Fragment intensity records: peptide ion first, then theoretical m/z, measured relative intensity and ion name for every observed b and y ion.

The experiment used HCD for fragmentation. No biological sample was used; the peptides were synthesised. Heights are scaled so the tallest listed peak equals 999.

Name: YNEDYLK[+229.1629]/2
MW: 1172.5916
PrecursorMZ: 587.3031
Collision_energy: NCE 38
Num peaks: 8
278.11 340 b_2
376.28 999 y_1
407.16 30 b_3
489.36 649 y_2
522.18 40 b_4
652.42 270 y_3
767.45 180 y_4
896.49 110 y_5

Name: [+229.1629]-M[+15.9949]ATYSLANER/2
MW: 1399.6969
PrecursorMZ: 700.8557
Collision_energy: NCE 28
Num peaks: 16
175.12 999 y_1
304.16 110 y_2
377.21 500 b_1
448.24 180 b_2
489.24 70 y_4
549.29 120 b_3
602.33 90 y_5
689.36 120 y_6
712.35 110 b_4
799.39 180 b_5
852.42 360 y_7
912.47 130 b_6
953.47 160 y_8
983.51 180 b_7
1024.51 370 y_9
1226.59 120 b_9

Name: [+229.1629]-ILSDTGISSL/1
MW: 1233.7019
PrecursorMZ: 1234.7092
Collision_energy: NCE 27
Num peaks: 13
306.17 10 y_3
343.25 330 b_1
456.34 430 b_2
543.37 200 b_3
577.32 20 y_6
658.40 909 b_4
759.45 330 b_5
779.38 20 y_8
816.47 410 b_6
892.46 80 y_9
929.55 999 b_7
1016.58 400 b_8
1103.61 270 b_9

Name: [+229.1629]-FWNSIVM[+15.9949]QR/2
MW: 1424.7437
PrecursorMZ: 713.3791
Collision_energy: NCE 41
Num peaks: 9
175.12 599 y_1
303.18 270 y_2
377.24 749 b_1
549.28 20 y_4
563.32 270 b_2
677.36 539 b_3
764.39 999 b_4
877.48 440 b_5
976.55 190 b_6

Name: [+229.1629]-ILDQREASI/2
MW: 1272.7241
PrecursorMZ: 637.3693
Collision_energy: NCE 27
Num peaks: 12
219.13 40 y_2
343.25 90 b_1
428.27 40 b_5²⁺
456.34 30 b_2
492.79 50 b_6²⁺
528.31 40 b_7²⁺
571.37 999 b_3
571.82 90 b_8²⁺
699.42 10 b_4
703.37 789 y_6
818.40 20 y_7
931.48 50 y_8

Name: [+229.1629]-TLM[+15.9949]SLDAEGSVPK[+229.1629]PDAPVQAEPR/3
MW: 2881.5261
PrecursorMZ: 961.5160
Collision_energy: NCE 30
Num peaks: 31
175.12 470 y_1
272.17 646 y_2
331.22 147 b_1
444.30 118 b_2
472.25 59 y_4
591.34 59 b_3
600.31 29 y_5
678.37 88 b_4
767.43 999 y_12²⁺
791.45 59 b_5
796.43 118 y_7
816.97 88 y_13²⁺
867.47 881 y_8
888.99 147 y_15²⁺
902.50 235 b_13²⁺
906.48 235 b_6
953.52 29 y_16²⁺
977.52 206 b_7
989.03 235 y_17²⁺
1008.54 294 b_15²⁺
1046.55 59 y_18²⁺
1079.55 529 y_10
1103.09 59 y_19²⁺
1106.56 88 b_8
1146.61 59 y_20²⁺
1163.58 59 b_9
1250.61 118 b_10
1306.19 88 b_21²⁺
1349.68 176 b_11
1436.81 29 y_11
1533.86 441 y_12

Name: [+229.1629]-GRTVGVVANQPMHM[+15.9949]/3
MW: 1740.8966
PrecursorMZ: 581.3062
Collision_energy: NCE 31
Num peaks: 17
166.05 160 y_1
303.11 290 y_2
350.72 10 b_5²⁺
400.25 30 b_6²⁺
434.15 10 y_3
449.79 100 b_7²⁺
485.31 80 b_8²⁺
531.21 100 y_4
542.33 190 b_9²⁺
606.36 999 b_10²⁺
654.88 180 b_11²⁺
720.40 719 b_12²⁺
788.93 40 b_13²⁺
844.34 20 y_7
898.57 10 b_7
1083.65 20 b_9
1211.71 20 b_10